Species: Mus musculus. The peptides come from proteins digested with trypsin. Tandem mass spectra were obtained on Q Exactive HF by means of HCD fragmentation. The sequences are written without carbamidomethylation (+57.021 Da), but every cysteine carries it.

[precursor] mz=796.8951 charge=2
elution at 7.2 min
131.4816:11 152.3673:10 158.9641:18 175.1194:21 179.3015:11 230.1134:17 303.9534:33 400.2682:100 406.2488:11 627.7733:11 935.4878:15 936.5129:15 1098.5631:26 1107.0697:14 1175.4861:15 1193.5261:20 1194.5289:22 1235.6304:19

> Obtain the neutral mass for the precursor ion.
1591.776 Da, calculated as (m/z − 1.00728) × 2.

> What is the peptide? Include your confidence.
1) TQQHYYEKDPKR - 99%

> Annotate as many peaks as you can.
y1 175.1194
b2 230.1134
y3 400.2682
y7 935.4878
y8 1098.5631
b9 1193.5261
b9 isotope 1194.5289
y9 1235.6304